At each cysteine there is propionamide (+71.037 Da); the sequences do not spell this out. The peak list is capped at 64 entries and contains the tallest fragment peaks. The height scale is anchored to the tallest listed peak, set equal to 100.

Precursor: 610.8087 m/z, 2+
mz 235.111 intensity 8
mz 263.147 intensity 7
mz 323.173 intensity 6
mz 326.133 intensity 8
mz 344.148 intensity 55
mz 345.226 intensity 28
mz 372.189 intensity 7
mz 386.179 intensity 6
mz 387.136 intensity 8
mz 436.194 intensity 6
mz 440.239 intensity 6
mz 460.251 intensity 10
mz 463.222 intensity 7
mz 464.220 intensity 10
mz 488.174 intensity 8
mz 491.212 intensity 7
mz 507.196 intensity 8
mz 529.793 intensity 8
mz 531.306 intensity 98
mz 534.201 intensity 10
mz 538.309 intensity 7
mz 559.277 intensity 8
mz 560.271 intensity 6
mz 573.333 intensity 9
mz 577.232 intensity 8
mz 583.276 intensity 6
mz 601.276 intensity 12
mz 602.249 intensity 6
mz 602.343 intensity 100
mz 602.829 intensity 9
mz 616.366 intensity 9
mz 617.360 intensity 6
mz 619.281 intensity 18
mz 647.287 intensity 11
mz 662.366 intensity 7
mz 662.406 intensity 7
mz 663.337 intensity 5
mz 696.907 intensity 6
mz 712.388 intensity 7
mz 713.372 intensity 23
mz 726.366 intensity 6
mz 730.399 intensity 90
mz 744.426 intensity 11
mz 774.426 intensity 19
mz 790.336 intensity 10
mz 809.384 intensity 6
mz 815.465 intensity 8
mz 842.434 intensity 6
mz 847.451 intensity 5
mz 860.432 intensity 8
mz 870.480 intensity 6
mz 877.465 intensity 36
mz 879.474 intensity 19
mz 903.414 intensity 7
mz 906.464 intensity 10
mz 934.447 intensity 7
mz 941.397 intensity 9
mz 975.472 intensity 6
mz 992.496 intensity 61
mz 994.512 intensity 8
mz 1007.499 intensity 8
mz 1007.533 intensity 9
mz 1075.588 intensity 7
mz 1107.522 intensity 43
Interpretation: LDDFQAWLGR, probability 99%
Modified residues: none
Molecular formula: C56H81N15O16
Monoisotopic mass: 1219.5986 Da
Share of listed intensity explained: 60%
Cleavages seen: 7 of 9
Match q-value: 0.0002
Species: Homo sapiens
Measured neutral mass: 1219.603 Da
Cleavage: one end was not made by the enzyme
Order taken from the database: L8-R10
Fragment ions:
mz 235.111 intensity 8 ?
mz 263.147 intensity 7 ?
mz 323.173 intensity 6 ?
mz 326.133 intensity 8 b3-H2O+
mz 344.148 intensity 55 b3+
mz 345.226 intensity 28 y3+
mz 372.189 intensity 7 ?
mz 386.179 intensity 6 ?
mz 387.136 intensity 8 ?
mz 436.194 intensity 6 ?
mz 440.239 intensity 6 ?
mz 460.251 intensity 10 ?
mz 463.222 intensity 7 a4+
mz 464.220 intensity 10 ?
mz 488.174 intensity 8 ?
mz 491.212 intensity 7 b4+
mz 507.196 intensity 8 ?
mz 529.793 intensity 8 ?
mz 531.306 intensity 98 y4+
mz 534.201 intensity 10 ?
mz 538.309 intensity 7 ?
mz 559.277 intensity 8 ?
mz 560.271 intensity 6 ?
mz 573.333 intensity 9 ?
mz 577.232 intensity 8 ?
mz 583.276 intensity 6 ?
mz 601.276 intensity 12 ?
mz 602.249 intensity 6 b5-NH3+
mz 602.343 intensity 100 y5+
mz 602.829 intensity 9 ?
mz 616.366 intensity 9 ?
mz 617.360 intensity 6 ?
mz 619.281 intensity 18 b5+
mz 647.287 intensity 11 ?
mz 662.366 intensity 7 ?
mz 662.406 intensity 7 ?
mz 663.337 intensity 5 ?
mz 696.907 intensity 6 ?
mz 712.388 intensity 7 ?
mz 713.372 intensity 23 y6-NH3+
mz 726.366 intensity 6 ?
mz 730.399 intensity 90 y6+
mz 744.426 intensity 11 ?
mz 774.426 intensity 19 ?
mz 790.336 intensity 10 ?
mz 809.384 intensity 6 ?
mz 815.465 intensity 8 ?
mz 842.434 intensity 6 ?
mz 847.451 intensity 5 ?
mz 860.432 intensity 8 y7-NH3+
mz 870.480 intensity 6 ?
mz 877.465 intensity 36 y7+
mz 879.474 intensity 19 ?
mz 903.414 intensity 7 ?
mz 906.464 intensity 10 ?
mz 934.447 intensity 7 ?
mz 941.397 intensity 9 ?
mz 975.472 intensity 6 y8-NH3+
mz 992.496 intensity 61 y8+
mz 994.512 intensity 8 ?
mz 1007.499 intensity 8 ?
mz 1007.533 intensity 9 ?
mz 1075.588 intensity 7 ?
mz 1107.522 intensity 43 y9+

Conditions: Derived from Homo sapiens. Protein digestion was performed with trypsin. Tandem mass spectra were obtained on timsTOF Pro.